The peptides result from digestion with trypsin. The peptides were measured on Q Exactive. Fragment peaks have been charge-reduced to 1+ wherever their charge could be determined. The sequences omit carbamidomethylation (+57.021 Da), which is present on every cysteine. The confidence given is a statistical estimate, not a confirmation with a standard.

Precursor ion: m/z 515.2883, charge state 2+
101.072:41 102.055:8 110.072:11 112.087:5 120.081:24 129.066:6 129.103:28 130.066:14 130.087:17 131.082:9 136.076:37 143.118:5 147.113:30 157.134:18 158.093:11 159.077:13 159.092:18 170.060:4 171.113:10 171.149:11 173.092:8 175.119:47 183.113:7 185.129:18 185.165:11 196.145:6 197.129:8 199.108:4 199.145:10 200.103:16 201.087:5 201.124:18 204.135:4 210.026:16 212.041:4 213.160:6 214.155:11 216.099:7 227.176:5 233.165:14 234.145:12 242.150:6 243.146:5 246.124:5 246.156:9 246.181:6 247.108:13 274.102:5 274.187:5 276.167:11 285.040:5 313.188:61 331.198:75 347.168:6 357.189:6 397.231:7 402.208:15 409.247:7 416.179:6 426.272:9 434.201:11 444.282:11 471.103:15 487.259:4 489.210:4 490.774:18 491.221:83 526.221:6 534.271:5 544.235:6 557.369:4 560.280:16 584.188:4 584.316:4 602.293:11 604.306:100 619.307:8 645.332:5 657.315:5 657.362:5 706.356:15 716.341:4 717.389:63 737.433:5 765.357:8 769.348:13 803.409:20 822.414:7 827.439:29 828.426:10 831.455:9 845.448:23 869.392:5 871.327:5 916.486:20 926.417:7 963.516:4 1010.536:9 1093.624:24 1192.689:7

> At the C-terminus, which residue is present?
Arginine, written R.

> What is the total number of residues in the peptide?
Number of residues: 10.

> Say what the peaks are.
m/z 101.072: Imm-Q
m/z 112.087: Imm-R-17
m/z 157.134: a2
m/z 158.093: y1-17
m/z 175.119: y1
m/z 185.129: b2
m/z 313.188: b3
m/z 347.168: y3
m/z 409.247: b4-17
m/z 426.272: b4
m/z 434.201: y4
m/z 491.221: y5
m/z 604.306: y6
m/z 717.389: y7
m/z 827.439: y8-18
m/z 828.426: y8-17
m/z 845.448: y8
m/z 916.486: y9

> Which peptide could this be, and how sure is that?
1. IAQILGSGDR (0.99)

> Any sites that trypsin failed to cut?
Missed cleavages: none.

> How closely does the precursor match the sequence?
Computed m/z 515.2880, giving +0.6 ppm error.